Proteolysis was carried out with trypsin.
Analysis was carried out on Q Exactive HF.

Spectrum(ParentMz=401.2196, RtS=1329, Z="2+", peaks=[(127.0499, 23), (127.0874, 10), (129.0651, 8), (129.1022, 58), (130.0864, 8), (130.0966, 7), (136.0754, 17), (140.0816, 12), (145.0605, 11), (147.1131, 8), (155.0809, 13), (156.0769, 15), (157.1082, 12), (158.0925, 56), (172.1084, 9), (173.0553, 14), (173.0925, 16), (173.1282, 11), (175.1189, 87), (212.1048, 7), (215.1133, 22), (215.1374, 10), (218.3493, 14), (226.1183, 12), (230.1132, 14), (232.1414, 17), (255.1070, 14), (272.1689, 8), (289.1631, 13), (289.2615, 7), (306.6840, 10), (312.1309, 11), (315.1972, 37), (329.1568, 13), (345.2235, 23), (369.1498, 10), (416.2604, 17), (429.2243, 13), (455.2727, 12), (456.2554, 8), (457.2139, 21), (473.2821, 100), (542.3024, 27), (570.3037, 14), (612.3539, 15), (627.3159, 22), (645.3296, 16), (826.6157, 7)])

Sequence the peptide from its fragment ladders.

In neutral form, the 2+ precursor at m/z 401.2196 has a mass of 800.425 Da.

y ions in order from the C-terminus, measured from water plus a proton (19.018):
y1 175.1189: +156.1011 = R
y2 232.1414: +57.0225 = G
y3 345.2235: +113.0821 = L/I
y4 416.2604: +71.0369 = A
y5 473.2821: +57.0217 = G
Final y -> MH+: 328.15 = an unassigned stretch

Reading from the N-terminal end, the b series starts at a proton (1.007):
b2 173.0553: +172.0480 = maybe D + G; order not shown
b3 329.1568: +156.1015 = R
b? 457.2139: +128.0571 = maybe Q, or A + G; order not shown
b? 570.3037: +113.0898 = L/I
b? 627.3159: +57.0122 = G
Remainder from the last b ion to MH+ minus water: 156.11 = R

What the steps support is {172.0480}RGALGR; they leave the rest open. Read L as L or I.

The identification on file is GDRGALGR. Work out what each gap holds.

GD accounts for the 172.0480 gap (calc. 172.048).
Calculated mass 800.425 Da; observed 800.425 Da.

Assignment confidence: high
Fragment matches: 175.12: y_1, 232.14: y_2, 345.22: y_3, 416.26: y_4, 473.28: y_5, 315.20: y_6++, 173.06: b_2, 329.16: b_3, 457.21: b_5, 570.30: b_6, 627.32: b_7, 157.11: y_1-H2O, 158.09: y_1-NH3, 215.11: y_2-NH3, 456.26: y_5-NH3, 612.35: y_6-NH3, 306.68: y_6-NH3++, 312.13: b_3-NH3, 369.15: b_4-NH3, 145.06: a_2, 542.30: a_6, 129.07: internal GA